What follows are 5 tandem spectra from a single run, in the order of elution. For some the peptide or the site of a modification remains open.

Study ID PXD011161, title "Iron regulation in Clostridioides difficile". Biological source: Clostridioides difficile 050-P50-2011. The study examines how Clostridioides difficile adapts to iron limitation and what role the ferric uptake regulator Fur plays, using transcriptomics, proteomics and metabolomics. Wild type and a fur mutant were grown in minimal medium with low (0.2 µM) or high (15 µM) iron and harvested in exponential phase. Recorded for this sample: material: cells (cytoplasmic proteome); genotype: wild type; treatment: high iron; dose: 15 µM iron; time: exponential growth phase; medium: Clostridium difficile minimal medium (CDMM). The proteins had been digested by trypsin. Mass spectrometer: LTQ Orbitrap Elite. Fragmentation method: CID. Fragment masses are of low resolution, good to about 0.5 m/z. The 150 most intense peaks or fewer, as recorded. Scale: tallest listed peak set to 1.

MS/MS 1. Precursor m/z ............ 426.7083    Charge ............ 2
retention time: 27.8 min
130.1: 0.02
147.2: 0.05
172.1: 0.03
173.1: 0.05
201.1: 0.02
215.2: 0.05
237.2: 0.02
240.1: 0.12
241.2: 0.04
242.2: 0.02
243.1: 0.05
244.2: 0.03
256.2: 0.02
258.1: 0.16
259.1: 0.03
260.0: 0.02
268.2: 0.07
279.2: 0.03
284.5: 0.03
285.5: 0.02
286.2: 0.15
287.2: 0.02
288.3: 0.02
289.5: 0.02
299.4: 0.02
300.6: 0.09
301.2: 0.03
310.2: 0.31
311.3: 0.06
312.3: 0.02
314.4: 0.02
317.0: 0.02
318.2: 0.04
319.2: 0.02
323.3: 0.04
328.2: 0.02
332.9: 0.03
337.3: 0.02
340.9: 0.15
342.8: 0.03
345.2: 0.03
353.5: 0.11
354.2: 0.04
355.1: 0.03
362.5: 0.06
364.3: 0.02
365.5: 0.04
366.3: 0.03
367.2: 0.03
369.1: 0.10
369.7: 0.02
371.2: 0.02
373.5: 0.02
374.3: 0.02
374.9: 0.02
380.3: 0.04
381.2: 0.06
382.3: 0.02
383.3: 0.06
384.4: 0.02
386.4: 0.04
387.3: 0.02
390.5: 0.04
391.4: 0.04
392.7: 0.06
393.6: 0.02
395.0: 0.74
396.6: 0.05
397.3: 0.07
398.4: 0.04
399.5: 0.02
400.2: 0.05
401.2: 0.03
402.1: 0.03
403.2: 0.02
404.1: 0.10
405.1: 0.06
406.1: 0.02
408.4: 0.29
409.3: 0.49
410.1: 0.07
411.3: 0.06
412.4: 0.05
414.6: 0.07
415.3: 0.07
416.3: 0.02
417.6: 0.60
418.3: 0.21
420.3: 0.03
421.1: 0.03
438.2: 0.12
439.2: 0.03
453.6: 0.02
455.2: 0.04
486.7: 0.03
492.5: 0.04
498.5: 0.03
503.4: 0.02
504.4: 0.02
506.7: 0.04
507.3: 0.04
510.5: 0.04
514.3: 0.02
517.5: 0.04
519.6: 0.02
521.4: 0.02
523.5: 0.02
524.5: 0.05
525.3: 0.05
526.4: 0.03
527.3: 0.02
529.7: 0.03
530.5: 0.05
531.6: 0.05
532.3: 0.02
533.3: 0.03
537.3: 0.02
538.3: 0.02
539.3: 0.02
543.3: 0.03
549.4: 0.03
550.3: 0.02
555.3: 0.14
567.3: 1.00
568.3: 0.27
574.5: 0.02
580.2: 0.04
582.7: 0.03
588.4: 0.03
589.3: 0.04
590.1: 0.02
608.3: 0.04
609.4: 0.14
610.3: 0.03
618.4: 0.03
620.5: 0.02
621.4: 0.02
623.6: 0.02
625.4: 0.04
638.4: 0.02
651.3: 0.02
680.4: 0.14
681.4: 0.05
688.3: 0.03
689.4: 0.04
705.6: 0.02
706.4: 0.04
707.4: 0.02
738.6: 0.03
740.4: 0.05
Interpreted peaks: y1 147.2, y2 310.2, y3 438.2, y4 567.3, y5 680.4, y5 2+ 340.9, b2 173.1, b3 286.2, b4 415.3, b5 543.3, b6 706.4, b3-H2O 268.2, b5-H2O 525.3, b6-H2O 688.3, a3 258.1, precursor-H2O 2+ 417.6, b4 iso1 416.3, y3 iso1 439.2, y4 iso1 568.3, y5 iso1 681.4, b6 iso1 707.4
Hits:
1) DGIEQYK - 99%
Mods: none
Source protein: Protein DltD (dltD, A0A9P3YS50)
Observed mass: 851.402 Da
Residues whose order the peaks leave open: D1-G2

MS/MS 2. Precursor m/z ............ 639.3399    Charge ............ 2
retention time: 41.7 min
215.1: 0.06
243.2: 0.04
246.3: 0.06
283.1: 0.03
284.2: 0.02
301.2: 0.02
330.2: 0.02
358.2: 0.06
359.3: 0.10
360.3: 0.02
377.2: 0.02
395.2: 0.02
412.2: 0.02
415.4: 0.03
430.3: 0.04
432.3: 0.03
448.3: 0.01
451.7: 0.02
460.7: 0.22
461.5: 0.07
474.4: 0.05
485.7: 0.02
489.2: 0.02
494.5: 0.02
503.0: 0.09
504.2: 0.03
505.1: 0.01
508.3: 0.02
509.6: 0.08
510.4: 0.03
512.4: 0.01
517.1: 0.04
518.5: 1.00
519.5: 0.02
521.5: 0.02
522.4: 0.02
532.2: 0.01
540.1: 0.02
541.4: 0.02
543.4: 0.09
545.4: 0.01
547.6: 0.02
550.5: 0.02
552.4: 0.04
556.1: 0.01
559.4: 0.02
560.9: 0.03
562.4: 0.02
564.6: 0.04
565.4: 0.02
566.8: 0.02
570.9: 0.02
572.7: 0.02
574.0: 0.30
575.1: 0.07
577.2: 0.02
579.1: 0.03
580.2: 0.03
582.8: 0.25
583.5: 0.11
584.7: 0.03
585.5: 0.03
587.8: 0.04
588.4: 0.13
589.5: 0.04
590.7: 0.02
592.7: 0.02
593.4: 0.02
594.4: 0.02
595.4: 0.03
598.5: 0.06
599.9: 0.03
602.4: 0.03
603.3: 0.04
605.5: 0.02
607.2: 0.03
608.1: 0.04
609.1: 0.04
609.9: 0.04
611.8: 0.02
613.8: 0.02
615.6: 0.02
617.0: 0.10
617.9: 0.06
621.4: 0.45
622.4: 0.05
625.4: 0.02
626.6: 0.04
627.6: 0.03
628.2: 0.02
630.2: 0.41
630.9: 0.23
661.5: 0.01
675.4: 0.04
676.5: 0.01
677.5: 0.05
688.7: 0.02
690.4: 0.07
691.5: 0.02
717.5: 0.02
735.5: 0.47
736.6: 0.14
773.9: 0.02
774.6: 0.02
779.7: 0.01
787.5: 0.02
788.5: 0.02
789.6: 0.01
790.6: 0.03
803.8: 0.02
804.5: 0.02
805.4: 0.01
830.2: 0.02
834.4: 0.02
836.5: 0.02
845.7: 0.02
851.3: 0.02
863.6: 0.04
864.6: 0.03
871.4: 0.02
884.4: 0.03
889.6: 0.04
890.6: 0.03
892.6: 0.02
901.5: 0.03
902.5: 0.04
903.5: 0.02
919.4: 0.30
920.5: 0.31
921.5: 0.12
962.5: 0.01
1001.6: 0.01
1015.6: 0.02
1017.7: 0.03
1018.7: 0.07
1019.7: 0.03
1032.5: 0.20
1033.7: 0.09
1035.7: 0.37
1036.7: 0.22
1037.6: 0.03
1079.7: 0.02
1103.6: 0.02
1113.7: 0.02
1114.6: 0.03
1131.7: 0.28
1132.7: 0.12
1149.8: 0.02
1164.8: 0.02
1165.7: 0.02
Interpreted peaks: y2 246.3, y3 359.3, y4 474.4, y5 588.4, y6 735.5, y7 863.6, y8 920.5, y9 1035.7, y9 2+ 518.5, y10 1164.8, y10 2+ 582.8, b2 243.2, b3 358.2, b4 415.4, b5 543.4, b6 690.4, b7 804.5, b8 919.4, b9 1032.5, b10 1131.7, y9-H2O 1017.7, y10-H2O 2+ 574.0, b8-H2O 901.5, b8-NH3 902.5, b9-NH3 1015.6, b10-NH3 1114.6, precursor-H2O 2+ 630.2, y3 iso1 360.3, y5 iso1 589.5, b6 iso1 691.5, y6 iso1 736.6, b8-NH3 iso1 903.5, y8 iso1 921.5, b9 iso1 1033.7, y9 iso1 1036.7, b10 iso1 1132.7, y10 iso1 1165.7
Hits:
1) IEDGKFNDIVK - 99%
Mods: none
Observed mass: 1276.665 Da
Residues whose order the peaks leave open: none

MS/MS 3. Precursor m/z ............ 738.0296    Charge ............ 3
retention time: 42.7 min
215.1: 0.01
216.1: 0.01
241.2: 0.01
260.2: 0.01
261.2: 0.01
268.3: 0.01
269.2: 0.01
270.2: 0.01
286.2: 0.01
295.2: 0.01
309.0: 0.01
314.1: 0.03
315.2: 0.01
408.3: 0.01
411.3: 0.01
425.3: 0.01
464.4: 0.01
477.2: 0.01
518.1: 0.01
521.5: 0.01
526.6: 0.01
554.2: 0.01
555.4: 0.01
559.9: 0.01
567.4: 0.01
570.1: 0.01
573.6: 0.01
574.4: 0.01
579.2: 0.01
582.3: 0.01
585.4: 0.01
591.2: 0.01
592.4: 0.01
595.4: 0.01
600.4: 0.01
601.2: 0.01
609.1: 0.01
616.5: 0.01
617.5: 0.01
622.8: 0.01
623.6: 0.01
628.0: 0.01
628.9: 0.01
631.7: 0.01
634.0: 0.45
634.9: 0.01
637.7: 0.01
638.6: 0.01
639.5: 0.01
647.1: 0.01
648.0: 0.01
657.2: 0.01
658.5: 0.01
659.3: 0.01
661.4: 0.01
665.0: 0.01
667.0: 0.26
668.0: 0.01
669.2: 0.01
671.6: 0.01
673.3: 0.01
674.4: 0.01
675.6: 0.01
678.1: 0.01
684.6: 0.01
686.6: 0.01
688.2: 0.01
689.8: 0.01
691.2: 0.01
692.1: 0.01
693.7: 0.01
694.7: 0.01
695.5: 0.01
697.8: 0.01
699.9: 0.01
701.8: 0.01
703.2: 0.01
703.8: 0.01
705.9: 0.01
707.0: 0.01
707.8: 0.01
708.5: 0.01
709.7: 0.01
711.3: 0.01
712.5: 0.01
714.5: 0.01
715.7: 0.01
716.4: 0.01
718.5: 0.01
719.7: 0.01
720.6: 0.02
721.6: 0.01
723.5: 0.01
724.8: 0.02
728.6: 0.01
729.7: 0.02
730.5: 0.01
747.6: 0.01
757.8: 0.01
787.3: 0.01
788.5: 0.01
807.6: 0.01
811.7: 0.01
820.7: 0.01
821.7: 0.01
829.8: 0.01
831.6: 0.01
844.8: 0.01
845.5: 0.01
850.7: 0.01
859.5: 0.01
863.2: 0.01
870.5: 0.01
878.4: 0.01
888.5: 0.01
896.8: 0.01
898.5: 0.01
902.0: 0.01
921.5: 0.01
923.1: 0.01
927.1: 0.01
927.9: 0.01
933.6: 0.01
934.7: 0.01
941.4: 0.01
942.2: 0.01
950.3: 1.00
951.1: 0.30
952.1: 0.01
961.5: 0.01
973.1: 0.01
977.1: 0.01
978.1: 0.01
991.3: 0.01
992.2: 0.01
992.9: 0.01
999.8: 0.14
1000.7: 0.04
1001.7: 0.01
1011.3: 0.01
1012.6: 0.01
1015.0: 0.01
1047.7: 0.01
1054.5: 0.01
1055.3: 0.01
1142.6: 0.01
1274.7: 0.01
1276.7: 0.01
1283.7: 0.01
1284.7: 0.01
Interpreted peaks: y16 2+ 950.3, y16 3+ 634.0, y17 2+ 999.8, y17 3+ 667.0, b3 314.1
Hits:
1) DVVPNNVEENNEQDKVEIK - 60%
2) anything else - 40%
Observed mass: 2211.067 Da

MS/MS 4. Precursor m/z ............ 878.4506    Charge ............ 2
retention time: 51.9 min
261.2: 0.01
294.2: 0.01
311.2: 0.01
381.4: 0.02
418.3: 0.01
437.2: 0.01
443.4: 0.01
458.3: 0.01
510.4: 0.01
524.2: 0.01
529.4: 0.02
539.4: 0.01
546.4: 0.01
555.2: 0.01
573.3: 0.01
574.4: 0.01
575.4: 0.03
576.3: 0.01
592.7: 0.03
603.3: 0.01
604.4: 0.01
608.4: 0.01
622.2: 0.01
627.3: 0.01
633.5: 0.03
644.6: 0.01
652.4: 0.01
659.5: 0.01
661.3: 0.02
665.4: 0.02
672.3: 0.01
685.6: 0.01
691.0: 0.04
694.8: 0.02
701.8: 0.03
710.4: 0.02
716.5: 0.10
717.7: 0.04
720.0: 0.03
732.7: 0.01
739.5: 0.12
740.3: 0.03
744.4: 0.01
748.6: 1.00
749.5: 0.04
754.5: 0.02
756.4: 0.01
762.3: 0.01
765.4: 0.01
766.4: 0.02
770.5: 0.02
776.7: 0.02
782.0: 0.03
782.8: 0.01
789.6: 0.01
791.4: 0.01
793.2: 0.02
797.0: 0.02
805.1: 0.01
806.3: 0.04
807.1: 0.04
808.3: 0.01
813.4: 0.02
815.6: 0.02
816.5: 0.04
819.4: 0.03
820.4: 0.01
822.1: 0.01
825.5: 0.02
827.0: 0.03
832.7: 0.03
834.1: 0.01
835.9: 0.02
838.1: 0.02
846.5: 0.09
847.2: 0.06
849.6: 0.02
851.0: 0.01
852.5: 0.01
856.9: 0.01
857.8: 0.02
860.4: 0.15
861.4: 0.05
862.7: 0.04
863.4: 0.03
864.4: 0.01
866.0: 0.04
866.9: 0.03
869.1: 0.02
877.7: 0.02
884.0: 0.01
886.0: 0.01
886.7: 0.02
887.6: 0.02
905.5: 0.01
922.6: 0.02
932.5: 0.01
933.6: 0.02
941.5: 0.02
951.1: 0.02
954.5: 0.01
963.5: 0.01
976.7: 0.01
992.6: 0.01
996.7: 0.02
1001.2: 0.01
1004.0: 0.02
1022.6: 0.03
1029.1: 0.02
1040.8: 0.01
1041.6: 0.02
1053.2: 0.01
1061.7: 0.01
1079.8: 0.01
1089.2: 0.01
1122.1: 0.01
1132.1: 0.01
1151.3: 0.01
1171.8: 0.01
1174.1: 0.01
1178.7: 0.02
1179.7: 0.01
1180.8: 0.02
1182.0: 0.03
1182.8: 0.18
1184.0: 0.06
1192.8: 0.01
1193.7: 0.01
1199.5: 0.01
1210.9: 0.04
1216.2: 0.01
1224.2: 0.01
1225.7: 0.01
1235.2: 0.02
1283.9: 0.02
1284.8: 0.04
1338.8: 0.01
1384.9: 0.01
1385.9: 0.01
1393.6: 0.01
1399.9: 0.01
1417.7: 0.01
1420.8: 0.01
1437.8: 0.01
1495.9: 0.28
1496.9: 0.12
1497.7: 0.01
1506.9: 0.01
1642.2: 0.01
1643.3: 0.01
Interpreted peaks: y7 716.5, y9 886.7, y12 1182.8, y15 1495.9, y15 2+ 748.6, b12 1210.9, y15-H2O 2+ 739.5, b10-H2O 1022.6, y15 iso1 1496.9
Hits:
1) IM(ox)PDTPAQAVGLQVGDK - 99%
Mods: oxidation on M2
Source protein: Zinc metalloprotease (rasP, A0AB74R0M6)
Observed mass: 1754.887 Da
Residues whose order the peaks leave open: I1-M2, P3-T5, P6-Q8, A9-V10, G11-L12, Q13-K17

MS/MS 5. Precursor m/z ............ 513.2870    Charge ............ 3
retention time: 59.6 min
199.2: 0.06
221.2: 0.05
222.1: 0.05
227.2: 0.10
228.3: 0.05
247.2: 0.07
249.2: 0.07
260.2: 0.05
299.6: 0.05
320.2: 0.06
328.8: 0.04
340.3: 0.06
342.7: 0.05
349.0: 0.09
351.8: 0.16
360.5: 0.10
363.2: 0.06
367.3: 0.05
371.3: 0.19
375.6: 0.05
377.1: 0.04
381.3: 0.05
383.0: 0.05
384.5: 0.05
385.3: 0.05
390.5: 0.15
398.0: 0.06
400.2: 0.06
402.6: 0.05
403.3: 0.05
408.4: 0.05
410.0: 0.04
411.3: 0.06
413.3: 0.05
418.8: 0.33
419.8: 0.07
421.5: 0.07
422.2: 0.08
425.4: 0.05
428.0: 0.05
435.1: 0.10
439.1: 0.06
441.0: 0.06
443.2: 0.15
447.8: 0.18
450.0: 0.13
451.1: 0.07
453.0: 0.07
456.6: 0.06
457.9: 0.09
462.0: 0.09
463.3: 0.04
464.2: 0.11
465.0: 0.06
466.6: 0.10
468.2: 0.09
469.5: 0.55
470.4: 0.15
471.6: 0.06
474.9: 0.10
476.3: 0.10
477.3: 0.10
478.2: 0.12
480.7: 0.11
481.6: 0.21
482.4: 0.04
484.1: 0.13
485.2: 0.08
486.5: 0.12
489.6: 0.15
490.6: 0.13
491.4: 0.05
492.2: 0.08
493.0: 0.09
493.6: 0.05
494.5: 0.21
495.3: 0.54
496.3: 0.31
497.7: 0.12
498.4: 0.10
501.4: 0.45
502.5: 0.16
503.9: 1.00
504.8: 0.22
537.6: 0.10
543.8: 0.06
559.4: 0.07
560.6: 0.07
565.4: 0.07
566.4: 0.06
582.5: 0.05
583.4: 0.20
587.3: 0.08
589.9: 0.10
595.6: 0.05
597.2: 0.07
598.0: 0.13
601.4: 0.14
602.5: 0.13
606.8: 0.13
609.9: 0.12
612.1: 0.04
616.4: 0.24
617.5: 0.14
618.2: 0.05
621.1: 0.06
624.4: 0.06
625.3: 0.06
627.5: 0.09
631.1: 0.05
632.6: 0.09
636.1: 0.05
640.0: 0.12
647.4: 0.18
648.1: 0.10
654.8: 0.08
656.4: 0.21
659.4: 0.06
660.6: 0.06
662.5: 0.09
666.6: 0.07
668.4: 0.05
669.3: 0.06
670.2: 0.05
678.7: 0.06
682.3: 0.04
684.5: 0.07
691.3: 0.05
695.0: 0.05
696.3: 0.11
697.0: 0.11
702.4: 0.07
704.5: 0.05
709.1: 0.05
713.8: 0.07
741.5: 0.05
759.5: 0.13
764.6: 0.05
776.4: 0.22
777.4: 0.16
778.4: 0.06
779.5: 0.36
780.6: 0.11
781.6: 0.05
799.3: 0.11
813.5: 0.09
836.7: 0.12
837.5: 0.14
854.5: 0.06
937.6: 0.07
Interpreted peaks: y2 260.2, y5 559.4, y6 616.4, y7 779.5, y7 2+ 390.5, y8 836.7, y8 2+ 418.8, y9 937.6, y9 2+ 469.5, y13 2+ 656.4, b2 227.2, b6 601.4, b7 2+ 351.8, b8 759.5, b9 2+ 462.0, b13 2+ 640.0, b12 2+ or b6-H2O 583.4, y7 iso1 780.6
Hits:
1) ILSSTVTGYGEGLIK - 99%
Mods: none
Observed mass: 1536.839 Da
Residues whose order the peaks leave open: S3-V6, E11-L13, I14-K15